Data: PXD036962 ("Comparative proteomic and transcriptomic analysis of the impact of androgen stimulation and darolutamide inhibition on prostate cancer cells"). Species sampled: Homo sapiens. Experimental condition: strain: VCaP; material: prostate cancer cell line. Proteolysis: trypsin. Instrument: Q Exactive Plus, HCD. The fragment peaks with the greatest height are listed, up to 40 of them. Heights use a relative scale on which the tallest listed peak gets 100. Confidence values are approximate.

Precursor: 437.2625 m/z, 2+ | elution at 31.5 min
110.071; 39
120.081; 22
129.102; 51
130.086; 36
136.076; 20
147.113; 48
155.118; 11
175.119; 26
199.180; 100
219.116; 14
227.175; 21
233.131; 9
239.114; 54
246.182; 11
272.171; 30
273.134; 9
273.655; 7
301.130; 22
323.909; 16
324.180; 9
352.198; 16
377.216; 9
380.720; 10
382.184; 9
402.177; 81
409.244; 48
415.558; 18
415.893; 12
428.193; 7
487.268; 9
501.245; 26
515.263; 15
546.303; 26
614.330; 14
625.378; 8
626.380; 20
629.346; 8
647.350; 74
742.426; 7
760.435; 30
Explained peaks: a2 at 199.180, int. THY at 402.177, y5 at 647.350, int. TH at 239.114, y1-H2O at 129.102, y3 at 409.244, y1 at 147.113, immonium H at 110.071, y1-NH3 at 130.086, y6 at 760.435, y4 at 546.303, int. THYV at 501.245, int. HY at 301.130, b2 at 227.175, immonium Y at 136.076, int. LTH at 352.198, int. LTHY at 515.263, y2 at 246.182, y6++ at 380.720, y5++ at 324.180, int. HY-CO at 273.134, y5-H2O at 629.346, y4++ at 273.655, y6-H2O at 742.426
Hits:
#1 LLTHYVK (99%)
Precursor mass error: -1.8 ppm
Source protein: Vacuolar protein sorting-associated protein 51 homolog (VPS51, Q9UID3)
Species: Homo sapiens
Neutral mass: 872.510 Da
Order taken from the database: none